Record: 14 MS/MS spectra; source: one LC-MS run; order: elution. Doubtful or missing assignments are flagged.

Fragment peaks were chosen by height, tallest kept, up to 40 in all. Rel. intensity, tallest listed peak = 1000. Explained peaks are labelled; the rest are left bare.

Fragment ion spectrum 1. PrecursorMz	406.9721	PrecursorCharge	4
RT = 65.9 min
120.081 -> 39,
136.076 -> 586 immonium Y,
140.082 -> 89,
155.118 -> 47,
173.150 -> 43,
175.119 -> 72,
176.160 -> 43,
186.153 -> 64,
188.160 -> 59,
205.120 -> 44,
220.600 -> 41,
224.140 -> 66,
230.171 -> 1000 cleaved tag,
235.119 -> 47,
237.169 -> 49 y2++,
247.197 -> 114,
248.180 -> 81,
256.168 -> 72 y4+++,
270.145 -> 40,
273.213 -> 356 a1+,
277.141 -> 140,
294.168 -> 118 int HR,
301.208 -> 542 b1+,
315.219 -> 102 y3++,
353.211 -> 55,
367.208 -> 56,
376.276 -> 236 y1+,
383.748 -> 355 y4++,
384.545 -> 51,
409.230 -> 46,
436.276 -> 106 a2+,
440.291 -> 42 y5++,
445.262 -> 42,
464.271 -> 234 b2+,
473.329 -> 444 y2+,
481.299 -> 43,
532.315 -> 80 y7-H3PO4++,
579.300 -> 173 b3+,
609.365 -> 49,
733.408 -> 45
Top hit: (+229.16)-AYDS(+79.97)LHRPK(+229.16)
Confidence in the match: confident, 99%
Calculated mass: 1623.8540 Da
Share of listed intensity explained: 76%
Protein: Protein enabled homolog (Enah, E9QKR1)
Protein positions: 499-507
Order not shown by the fragments: none

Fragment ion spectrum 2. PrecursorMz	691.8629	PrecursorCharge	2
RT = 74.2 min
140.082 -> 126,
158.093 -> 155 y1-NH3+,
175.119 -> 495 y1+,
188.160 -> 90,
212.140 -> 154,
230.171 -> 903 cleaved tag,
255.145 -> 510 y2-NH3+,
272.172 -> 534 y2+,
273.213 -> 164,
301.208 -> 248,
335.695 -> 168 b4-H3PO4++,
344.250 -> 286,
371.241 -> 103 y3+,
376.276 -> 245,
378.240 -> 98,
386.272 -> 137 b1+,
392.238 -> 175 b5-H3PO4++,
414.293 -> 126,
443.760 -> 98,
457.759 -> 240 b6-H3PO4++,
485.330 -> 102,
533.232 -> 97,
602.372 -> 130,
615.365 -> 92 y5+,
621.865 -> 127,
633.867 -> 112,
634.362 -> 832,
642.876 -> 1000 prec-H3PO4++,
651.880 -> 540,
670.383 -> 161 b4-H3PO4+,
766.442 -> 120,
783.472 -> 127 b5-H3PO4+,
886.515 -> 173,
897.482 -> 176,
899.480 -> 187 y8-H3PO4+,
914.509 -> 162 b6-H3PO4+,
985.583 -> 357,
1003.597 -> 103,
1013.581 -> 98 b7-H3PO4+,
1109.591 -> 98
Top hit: (+229.16)-RTNS(+79.97)LMVPR
Confidence in the match: fairly confident, 85%
Close rivals: (+229.16)-RT(+79.97)NSLMVPR, doubtful, 10%
Localization is not certain.
Calculated mass: 1381.7104 Da
Share of listed intensity explained: 53%
Protein: Voltage-dependent R-type calcium channel subunit alpha-1E (Cacna1e, Q61290)
Protein positions: 985-993
Order not shown by the fragments: T2-S4, L5-M6

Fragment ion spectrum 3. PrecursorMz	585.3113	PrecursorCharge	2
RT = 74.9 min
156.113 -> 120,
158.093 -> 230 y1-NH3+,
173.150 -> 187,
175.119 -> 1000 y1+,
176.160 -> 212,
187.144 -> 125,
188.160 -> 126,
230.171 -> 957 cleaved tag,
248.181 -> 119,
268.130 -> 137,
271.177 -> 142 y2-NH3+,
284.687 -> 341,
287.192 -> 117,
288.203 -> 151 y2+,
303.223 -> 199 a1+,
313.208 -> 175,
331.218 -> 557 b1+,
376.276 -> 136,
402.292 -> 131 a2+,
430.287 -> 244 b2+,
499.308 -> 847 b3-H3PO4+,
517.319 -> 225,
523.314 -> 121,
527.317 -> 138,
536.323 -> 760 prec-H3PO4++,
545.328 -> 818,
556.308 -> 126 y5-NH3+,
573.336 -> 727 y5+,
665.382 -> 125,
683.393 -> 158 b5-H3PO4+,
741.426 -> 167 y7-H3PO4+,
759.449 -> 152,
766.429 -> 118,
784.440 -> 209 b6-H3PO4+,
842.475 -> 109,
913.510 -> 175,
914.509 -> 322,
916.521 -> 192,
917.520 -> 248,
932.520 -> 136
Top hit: (+229.16)-TVS(+79.97)PSTIR
Confidence in the match: confident, 98%
Calculated mass: 1168.6056 Da
Share of listed intensity explained: 59%
Protein: Deubiquitinating protein VCPIP1 (Vcpip1, Q8CDG3)
Protein positions: 744-751
Order not shown by the fragments: P4-T6

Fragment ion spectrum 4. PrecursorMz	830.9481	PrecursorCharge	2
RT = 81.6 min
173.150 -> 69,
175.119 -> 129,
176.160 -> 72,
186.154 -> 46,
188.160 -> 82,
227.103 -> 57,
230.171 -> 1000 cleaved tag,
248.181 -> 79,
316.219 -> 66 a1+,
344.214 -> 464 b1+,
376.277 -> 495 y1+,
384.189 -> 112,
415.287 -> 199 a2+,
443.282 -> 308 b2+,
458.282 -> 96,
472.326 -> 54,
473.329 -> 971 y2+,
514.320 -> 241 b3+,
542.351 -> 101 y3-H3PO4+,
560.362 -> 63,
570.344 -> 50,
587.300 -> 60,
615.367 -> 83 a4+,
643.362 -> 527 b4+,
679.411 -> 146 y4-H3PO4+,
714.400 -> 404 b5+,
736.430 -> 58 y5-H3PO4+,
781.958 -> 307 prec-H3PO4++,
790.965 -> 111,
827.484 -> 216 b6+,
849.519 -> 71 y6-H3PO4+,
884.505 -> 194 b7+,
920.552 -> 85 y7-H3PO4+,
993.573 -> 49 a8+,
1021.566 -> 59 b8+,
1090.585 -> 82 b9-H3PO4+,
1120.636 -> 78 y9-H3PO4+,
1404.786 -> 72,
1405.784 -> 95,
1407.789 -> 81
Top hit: (+229.16)-NVAEALGHS(+79.97)PK(+229.16)
Confidence in the match: confident, 99%
Calculated mass: 1659.8751 Da
Share of listed intensity explained: 82%
Protein: Interferon regulatory factor 2-binding protein 1 (Irf2bp1, Q8R3Y8)
Protein positions: 428-438
Order not shown by the fragments: none

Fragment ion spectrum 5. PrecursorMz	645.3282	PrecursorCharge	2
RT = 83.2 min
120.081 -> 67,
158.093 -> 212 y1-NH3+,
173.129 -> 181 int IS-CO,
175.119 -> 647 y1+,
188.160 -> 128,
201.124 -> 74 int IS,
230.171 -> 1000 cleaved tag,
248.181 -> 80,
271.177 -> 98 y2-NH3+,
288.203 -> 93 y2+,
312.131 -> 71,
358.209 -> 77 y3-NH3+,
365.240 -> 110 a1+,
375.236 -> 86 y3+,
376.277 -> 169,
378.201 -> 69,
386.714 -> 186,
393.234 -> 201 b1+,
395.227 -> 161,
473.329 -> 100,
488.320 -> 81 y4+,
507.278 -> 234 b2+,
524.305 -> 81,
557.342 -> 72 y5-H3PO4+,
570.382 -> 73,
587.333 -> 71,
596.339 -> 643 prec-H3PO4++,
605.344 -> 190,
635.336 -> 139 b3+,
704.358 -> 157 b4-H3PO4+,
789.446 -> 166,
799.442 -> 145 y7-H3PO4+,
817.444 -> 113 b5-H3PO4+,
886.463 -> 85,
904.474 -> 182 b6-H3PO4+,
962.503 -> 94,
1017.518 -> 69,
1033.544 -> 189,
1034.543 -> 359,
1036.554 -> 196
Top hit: (+229.16)-YNQS(+79.97)ISLR
Confidence in the match: confident, 99%
Calculated mass: 1288.6380 Da
Share of listed intensity explained: 64%
Protein: Solute carrier family 53 member 1 (Xpr1, Q9Z0U0)
Protein positions: 662-669
Order not shown by the fragments: none

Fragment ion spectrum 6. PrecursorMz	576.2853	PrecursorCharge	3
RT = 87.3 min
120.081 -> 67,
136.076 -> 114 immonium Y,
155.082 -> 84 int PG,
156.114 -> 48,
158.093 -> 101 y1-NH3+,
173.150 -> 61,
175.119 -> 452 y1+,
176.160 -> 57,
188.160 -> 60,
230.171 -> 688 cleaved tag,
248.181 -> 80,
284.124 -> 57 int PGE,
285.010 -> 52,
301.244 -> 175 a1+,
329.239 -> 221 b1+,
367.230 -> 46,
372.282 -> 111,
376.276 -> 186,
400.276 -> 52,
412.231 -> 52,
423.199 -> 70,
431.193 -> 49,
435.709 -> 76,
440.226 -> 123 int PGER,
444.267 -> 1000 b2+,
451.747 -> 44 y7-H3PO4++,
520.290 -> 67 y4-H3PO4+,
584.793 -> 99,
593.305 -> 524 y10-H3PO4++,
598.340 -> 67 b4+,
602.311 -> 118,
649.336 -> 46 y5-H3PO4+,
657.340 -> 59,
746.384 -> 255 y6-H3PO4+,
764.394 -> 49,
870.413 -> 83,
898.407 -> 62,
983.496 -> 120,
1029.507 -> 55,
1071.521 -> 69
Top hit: (+229.16)-VDPGERPES(+79.97)YLR
Confidence in the match: confident, 99%
Calculated mass: 1725.8290 Da
Share of listed intensity explained: 69%
Protein: Zinc transporter ZIP6 (Slc39a6, Q8C145)
Protein positions: 494-505
Order not shown by the fragments: P3-G4, E5-L11

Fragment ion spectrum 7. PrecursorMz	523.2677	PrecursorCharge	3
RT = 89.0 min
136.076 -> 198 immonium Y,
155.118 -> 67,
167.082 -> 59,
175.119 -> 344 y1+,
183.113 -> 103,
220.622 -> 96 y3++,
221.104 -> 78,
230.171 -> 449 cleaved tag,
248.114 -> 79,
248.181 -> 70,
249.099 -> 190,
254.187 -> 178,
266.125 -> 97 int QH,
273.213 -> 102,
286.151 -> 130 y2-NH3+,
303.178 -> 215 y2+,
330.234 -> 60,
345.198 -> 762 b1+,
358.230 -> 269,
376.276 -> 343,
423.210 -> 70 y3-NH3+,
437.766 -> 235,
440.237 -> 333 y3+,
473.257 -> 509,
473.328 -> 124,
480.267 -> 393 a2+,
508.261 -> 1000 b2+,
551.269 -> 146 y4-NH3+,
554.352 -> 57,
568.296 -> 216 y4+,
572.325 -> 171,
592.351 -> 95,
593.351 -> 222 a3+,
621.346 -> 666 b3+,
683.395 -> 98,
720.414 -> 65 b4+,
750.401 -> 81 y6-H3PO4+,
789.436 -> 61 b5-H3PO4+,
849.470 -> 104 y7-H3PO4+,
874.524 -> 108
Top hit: (+229.16)-DYLVS(+79.97)LQHQR
Confidence in the match: confident, 99%
Calculated mass: 1566.7758 Da
Share of listed intensity explained: 65%
Protein: Traf2 and NCK-interacting protein kinase (Tnik, P83510)
Protein positions: 469-478
Order not shown by the fragments: S5-L6

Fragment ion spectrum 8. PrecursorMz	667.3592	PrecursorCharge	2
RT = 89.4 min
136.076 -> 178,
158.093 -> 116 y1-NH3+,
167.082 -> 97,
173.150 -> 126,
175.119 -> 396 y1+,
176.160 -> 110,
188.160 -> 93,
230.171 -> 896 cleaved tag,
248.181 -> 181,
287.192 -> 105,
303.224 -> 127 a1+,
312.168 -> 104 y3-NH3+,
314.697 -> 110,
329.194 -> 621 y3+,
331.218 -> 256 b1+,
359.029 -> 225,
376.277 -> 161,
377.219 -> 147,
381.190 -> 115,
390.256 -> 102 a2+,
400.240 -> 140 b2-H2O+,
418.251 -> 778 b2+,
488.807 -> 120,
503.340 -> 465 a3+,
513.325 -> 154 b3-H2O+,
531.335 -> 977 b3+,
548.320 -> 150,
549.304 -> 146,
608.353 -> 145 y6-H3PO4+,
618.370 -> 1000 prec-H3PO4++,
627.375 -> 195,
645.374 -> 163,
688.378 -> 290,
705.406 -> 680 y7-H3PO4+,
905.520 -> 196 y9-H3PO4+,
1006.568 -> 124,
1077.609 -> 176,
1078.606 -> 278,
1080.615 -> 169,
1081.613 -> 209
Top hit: (+229.16)-TSLPPIS(+79.97)PGR
Confidence in the match: confident, 99%
Calculated mass: 1332.7006 Da
Share of listed intensity explained: 66%
Protein: Disks large homolog 2 (Dlg2, Q91XM9)
Protein positions: 317-326
Order not shown by the fragments: P4-S7, P8-G9

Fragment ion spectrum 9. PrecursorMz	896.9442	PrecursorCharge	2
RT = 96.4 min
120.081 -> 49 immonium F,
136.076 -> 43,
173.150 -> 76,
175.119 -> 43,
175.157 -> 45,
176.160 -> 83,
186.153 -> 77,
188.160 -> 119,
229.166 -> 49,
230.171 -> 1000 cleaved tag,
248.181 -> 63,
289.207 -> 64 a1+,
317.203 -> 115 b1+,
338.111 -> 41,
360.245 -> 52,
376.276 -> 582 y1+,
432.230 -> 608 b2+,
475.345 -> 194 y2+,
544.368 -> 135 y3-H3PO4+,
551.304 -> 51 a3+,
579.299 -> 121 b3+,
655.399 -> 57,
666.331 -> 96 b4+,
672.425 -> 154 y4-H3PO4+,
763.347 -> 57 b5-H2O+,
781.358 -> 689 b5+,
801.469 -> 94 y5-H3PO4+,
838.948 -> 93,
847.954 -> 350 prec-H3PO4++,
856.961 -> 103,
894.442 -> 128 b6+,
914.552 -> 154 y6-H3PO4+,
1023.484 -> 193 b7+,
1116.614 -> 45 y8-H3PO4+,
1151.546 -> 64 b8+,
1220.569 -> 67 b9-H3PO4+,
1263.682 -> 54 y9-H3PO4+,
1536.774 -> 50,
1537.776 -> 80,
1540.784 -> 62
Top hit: (+229.16)-SDFSDLEQS(+79.97)VK(+229.16)
Confidence in the match: confident, 99%
Calculated mass: 1791.8698 Da
Share of listed intensity explained: 82%
Protein: Semaphorin-4D (Sema4d, O09126)
Protein positions: 779-789
Order not shown by the fragments: none

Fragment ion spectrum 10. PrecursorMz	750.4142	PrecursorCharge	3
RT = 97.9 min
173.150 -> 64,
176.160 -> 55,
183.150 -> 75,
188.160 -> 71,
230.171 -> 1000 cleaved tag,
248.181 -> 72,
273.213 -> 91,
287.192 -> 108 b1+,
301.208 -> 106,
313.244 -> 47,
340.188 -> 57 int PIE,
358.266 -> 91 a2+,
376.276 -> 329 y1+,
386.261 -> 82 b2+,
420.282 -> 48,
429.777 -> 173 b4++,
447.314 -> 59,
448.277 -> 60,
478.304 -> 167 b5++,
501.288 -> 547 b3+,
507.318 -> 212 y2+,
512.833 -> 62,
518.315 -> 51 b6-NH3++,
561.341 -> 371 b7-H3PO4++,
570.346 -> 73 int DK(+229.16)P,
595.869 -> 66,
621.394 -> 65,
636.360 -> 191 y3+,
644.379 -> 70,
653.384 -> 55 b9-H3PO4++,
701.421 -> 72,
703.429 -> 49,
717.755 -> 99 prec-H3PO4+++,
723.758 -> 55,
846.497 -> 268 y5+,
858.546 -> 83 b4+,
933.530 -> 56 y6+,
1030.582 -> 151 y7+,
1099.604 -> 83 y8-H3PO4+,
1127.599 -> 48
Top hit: (+229.16)-GVDK(+229.16)PPS(+79.97)PSPIEMK(+229.16)
Confidence in the match: confident, 99%
Calculated mass: 2248.2147 Da
Share of listed intensity explained: 77%
Protein: BCL11 transcription factor A (Bcl11a, Q9QYE3)
Protein positions: 80-93
Order not shown by the fragments: P6-S7, P10-I11

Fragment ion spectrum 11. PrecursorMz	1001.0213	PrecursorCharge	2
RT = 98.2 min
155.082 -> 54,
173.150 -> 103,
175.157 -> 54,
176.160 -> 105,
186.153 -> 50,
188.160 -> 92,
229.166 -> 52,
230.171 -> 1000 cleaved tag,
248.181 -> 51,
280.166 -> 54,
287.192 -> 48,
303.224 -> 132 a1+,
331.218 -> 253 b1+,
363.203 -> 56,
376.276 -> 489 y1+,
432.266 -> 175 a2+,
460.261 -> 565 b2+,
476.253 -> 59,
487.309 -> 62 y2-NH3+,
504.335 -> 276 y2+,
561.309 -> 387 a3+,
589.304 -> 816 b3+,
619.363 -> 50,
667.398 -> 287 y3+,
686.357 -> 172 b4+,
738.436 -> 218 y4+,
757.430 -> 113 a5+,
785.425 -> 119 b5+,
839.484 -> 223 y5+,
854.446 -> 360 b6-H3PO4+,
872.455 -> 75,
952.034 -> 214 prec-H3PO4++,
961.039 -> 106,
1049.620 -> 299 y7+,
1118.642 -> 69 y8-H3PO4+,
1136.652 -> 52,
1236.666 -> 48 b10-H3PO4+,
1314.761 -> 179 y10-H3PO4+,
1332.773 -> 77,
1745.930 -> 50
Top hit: (+229.16)-TEEPVS(+79.97)PLTAYQK(+229.16)
Confidence in the match: confident, 99%
Calculated mass: 2000.0273 Da
Share of listed intensity explained: 84%
Protein: Ankyrin-3 (Ank3, G5E8K5)
Protein positions: 1878-1890
Order not shown by the fragments: P7-L8

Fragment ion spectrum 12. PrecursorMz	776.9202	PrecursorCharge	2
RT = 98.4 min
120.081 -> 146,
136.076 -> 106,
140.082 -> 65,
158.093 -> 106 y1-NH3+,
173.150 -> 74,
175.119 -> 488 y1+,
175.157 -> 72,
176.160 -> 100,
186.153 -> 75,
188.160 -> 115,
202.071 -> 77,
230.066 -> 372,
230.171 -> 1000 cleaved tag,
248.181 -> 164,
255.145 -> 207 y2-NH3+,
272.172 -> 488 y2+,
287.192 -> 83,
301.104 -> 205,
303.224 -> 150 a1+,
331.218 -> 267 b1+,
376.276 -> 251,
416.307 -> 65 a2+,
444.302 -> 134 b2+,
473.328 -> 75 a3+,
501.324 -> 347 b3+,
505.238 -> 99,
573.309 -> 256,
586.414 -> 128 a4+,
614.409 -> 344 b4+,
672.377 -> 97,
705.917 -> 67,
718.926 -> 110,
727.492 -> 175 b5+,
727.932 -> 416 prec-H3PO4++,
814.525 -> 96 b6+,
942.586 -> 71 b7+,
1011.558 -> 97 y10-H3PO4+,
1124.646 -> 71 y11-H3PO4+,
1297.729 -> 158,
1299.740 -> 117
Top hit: (+229.16)-TLGIISQAST(+79.97)PR
Confidence in the match: leaning, 80%
Close rivals: (+229.16)-TLGIISQAS(+79.97)TPR, doubtful, 15%
Localization is not certain.
Protein: Dematin (Dmtn, Q9WV69)
Protein positions: 105-116

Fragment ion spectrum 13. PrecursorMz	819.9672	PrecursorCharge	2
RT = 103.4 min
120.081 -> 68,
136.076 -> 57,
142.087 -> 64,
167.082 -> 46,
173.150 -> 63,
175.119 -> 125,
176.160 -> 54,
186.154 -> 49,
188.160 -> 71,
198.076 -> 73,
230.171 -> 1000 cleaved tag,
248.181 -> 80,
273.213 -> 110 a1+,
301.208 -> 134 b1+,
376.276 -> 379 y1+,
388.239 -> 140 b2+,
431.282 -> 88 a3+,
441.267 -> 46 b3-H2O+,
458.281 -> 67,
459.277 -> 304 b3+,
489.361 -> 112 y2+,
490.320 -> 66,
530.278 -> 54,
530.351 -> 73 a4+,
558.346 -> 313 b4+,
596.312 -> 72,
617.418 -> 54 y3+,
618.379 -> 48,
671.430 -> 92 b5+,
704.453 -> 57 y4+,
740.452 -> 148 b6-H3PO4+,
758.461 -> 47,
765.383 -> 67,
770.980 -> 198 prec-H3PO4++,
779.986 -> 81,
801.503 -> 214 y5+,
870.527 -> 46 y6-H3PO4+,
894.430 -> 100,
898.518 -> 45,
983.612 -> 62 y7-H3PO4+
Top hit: (+229.16)-ASAVIS(+79.97)PSQLK(+229.16)
Confidence in the match: confident, 99%
Calculated mass: 1637.9159 Da
Share of listed intensity explained: 72%
Protein: Lysine-specific demethylase 4C (Kdm4c, Q8VCD7)
Protein positions: 470-480
Order not shown by the fragments: none

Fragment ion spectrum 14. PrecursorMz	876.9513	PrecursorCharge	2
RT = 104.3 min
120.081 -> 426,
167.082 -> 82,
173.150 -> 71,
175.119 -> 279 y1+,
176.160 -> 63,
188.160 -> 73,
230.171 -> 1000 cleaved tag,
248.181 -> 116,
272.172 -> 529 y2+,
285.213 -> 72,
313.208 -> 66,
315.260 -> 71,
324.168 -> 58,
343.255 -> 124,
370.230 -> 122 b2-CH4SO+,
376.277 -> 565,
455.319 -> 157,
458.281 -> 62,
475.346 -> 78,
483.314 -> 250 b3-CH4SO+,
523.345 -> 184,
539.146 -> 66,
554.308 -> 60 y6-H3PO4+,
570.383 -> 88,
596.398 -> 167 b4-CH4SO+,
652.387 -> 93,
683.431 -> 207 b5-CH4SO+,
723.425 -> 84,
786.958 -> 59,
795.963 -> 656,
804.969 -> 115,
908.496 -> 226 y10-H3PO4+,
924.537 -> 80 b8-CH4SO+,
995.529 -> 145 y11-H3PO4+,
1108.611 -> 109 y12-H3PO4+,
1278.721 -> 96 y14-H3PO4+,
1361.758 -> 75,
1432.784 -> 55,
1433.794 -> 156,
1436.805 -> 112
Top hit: (+229.16)-M(+15.99)GLLSPSGIGGVS(+79.97)PR
Confidence in the match: fairly confident, 95%
Calculated mass: 1751.8844 Da
Share of listed intensity explained: 46%
Protein: Protein Smaug homolog 2 (Samd4b, Q80XS6)
Protein positions: 581-595
Order not shown by the fragments: M1-S13

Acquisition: Origin (species): Mus musculus. The study asks which phosphorylation sites in mouse cortical neurons depend on the kinase SLK. Cultured neurons were transduced with control or shRNA against Slk lentivirus (5 replicates each), TMT10plex-labelled, combined, phospho-enriched and fractionated, so each run holds all conditions mixed. Neurons lysed in SDS buffer with phosphatase inhibitors, lyophilized, trypsin digested, TMT10plex labelled, pooled, phosphopeptide enriched, fractionated by hydrophilic ion chromatography, analysed by nano LC-MS/MS on a Q Exactive. Experimental condition: material: cultured cortical neurons; time: 14-15 days in vitro; medium: Basal Medium Eagle with B-27, FBS, glucose, L-glutamine; extract: phosphopeptide enrichment; mixed conditions: control vector (channels 126-128C) and Slk knockdown shRNA (channels 129N-131). For digestion, trypsin was used. Setup: Q Exactive, HCD.